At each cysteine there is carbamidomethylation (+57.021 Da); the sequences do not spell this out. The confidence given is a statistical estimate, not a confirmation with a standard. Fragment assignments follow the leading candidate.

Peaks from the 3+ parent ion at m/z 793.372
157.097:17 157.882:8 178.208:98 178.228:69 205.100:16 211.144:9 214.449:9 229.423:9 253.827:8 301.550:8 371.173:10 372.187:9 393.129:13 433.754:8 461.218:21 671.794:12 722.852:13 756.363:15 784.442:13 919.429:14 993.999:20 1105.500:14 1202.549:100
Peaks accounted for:
756.363: y6
919.429: y7 +Y
1105.500: y9 +GE
1202.549: y10 +P
722.852: y11^2 +K(+114.04)
393.129: b3 +TMC
205.100: a2
461.218: internal SMK(+114.04)
784.442: internal PLLSMK(+114.04)
Leading candidate: TMCPLLSMK(+114.04)PGEYSYFSPR
Conf.: 90%
Formula: C105H160N26O31S3; Backbone bonds with an ion: 6 of 18; Measured neutral mass: 2377.094 Da

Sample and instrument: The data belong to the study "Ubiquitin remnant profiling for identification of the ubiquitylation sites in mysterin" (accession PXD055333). Organism(s): Homo sapiens. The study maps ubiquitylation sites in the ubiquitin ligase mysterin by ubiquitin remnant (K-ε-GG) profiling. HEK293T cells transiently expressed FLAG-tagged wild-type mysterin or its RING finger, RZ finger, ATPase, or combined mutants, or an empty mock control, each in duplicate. The enzyme used for digestion was trypsin. The fragmentation method was HCD, and the measurements were made on Orbitrap Fusion Lumos.